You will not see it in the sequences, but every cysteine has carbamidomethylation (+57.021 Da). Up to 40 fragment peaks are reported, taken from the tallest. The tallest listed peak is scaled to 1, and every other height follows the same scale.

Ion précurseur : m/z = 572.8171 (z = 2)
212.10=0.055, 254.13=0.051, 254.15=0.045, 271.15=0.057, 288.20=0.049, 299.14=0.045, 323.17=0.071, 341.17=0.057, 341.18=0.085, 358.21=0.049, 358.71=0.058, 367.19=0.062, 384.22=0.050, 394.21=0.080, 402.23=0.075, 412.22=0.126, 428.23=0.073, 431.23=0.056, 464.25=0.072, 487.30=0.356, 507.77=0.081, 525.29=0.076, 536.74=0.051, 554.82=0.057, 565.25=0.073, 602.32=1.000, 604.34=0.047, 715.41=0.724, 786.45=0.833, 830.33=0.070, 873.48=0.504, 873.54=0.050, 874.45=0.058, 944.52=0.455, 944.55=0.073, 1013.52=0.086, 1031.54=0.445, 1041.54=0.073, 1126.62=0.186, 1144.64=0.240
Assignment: LSASAIDAQLR
P(correct): 0.99
Modified residues: none | Error: -4.5 ppm | Share of listed intensity explained: 78% | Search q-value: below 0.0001 | Protein match: Polysaccharide deacetylase cpaM (cpaM, A0A0H3CCI5) | Protein's organism: Caulobacter vibrioides | Neutral mass: 1143.620 Da | Peptide ends: one end was not made by the enzyme | Order not shown by the fragments: A8-Q9, L10-R11
Peaks accounted for: {"y2": 288.20, "y4": 487.30, "y5": 602.32, "y6": 715.41, "y6^2": 358.21, "y7": 786.45, "y8": 873.48, "y9": 944.52, "y10": 1031.54, "y8-H2O^2": 428.23, "y9-NH3^2": 464.25, "y10-H2O": 1013.52, "y10-NH3^2": 507.77, "b3-H2O": 254.15, "b4-H2O": 341.18, "b5-H2O": 412.22, "b6-H2O": 525.29, "parent": 1144.64}

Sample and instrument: The sample was obtained from Caulobacter vibrioides NA1000. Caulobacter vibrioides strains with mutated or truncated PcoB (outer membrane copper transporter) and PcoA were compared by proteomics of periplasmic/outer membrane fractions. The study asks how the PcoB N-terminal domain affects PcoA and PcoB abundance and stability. Sample details: strain: NA1000; medium: PYE. Proteins were subjected to digestion with trypsin. Instrument of acquisition: timsTOF Pro.